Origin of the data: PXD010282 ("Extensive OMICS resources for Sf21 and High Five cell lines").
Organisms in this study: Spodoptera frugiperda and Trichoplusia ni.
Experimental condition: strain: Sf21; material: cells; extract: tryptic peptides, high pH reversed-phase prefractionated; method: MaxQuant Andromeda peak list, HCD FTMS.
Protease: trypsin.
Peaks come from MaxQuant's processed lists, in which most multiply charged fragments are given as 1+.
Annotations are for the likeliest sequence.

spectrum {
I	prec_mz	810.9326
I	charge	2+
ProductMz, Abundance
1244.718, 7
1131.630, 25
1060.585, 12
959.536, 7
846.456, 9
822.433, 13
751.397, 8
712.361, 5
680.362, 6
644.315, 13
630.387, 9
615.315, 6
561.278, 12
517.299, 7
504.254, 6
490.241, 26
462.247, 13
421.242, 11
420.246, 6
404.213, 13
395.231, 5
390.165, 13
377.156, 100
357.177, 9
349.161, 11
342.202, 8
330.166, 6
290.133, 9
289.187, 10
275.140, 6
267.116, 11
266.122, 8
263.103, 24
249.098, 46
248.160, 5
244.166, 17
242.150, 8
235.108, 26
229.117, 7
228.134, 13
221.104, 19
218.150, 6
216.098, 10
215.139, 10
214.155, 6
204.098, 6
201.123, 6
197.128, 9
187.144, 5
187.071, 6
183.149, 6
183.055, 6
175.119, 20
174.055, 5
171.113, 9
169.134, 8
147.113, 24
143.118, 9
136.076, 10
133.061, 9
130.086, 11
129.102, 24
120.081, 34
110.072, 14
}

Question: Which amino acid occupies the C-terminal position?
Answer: Lysine (K).

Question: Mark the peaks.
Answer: 147.113 y1 | 218.150 y2 | 289.187 y3 | 404.213 y4 | 517.299 y5 | 630.387 y6 | 846.456 y8 | 959.536 y9 | 1060.585 y10 | 1131.630 y11 | 1244.718 y12 | 249.098 b2 | 377.156 b3 | 490.241 b4 | 561.278 b5 | 129.102 y1-H2O | 130.086 y1-NH3 | 201.123 y2-NH3 | 644.315 b6-H2O | 221.104 a2 | 349.161 a3 | 462.247 a4 | 187.071 internal DA | 187.144 internal TL-CO | 197.128 internal TL-H2O | 214.155 internal QI-CO | 215.139 internal TL | 229.117 internal DL | 242.150 internal QI | 330.166 internal LTD | 342.202 internal DLL | 110.072 H immonium

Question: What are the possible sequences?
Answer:
1) [Gln->pyro-Glu]-QHQIATLTDLLDAAK 0.99